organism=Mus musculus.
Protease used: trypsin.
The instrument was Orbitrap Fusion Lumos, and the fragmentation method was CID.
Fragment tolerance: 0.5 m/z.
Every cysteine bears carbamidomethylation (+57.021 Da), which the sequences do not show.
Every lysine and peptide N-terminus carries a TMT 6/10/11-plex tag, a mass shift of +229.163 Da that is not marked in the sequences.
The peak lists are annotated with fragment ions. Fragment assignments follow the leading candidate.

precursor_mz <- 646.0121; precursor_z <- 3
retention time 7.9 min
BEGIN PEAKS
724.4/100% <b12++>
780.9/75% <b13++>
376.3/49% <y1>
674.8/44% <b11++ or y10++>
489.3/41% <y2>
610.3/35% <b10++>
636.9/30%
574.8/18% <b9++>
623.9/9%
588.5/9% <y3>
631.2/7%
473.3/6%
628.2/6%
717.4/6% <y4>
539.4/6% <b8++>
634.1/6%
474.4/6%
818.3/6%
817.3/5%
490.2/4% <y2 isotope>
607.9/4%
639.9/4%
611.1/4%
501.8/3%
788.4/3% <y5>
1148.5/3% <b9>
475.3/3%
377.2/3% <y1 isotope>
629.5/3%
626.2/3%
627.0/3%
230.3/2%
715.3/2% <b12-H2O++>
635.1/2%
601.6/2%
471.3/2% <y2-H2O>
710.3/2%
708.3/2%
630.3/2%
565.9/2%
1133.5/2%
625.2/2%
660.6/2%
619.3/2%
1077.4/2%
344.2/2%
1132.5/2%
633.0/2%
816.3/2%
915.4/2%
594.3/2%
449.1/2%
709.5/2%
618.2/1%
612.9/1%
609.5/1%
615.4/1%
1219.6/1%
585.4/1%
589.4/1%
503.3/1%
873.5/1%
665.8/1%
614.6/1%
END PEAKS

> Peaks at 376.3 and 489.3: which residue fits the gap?
Difference 113.0, in line with leucine or isoleucine (L/I) (residue mass 113.1).

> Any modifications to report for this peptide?
Modifications to report: none.

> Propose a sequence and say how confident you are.
NTGSCQEAAAEVLK
Assignment confidence: almost certain, 99%

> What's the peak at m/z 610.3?
m/z 610.3 is identified as b10++, representing the first 10 residues (NTGSCQEAAA), charge 2+.

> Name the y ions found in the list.
y1, y2, y3, y4 and y5.

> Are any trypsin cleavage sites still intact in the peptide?
None present.